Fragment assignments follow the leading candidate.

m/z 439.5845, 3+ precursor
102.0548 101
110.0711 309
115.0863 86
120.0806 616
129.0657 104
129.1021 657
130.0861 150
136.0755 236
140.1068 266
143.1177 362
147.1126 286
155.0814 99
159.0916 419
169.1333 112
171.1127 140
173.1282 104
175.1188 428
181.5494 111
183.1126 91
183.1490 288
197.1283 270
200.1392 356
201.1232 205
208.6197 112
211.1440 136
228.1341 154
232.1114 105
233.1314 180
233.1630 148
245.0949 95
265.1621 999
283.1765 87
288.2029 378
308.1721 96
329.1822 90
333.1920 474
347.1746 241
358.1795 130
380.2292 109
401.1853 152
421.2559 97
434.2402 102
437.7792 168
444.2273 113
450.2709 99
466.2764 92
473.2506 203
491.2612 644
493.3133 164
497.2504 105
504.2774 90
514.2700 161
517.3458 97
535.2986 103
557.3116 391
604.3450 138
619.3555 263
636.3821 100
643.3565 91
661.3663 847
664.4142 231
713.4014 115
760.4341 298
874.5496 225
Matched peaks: 129.1021 = y1-H2O; 130.0861 = y1-NH3; 147.1126 = y1; 159.0916 = imm W; 183.1126 = b2-NH3; 200.1392 = b2; 208.6197 = y3-H2O++; 228.1341 = GLG internal; 283.1765 = b3-CH4SO; 329.1822 = GLGT internal; 333.1920 = y2; 347.1746 = b3; 358.1795 = M[Oxidation]PI internal; 380.2292 = b4-CH4SO; 434.2402 = y3; 444.2273 = b4; 473.2506 = y4-H2O; 491.2612 = y4; 493.3133 = b5-CH4SO; 557.3116 = b5; 604.3450 = y5; 643.3565 = y6-H2O; 661.3663 = y6; 713.4014 = b7; 760.4341 = y7
Candidates, best first:
- AKM[Oxidation]PIVGLGTWK	high
PTMs: oxidation on M3
Monoisotopic mass: 1315.7322 Da
Bonds covered: 10 of 11
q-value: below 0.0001
Precursor neutral mass: 1315.732 Da
Residues whose order the peaks leave open: A1-K2

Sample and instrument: The study's record names Escherichia coli and Homo sapiens. Sample conditions: strain: A549; material: cells; treatment: no fixation; dose: 1 mM labeling reagent; time: 30 min labeling; medium: Ham's F-12K with 10% FBS. Cleaved with trypsin. The peptide ions were fragmented by HCD; the mass spectrometer was Orbitrap Eclipse.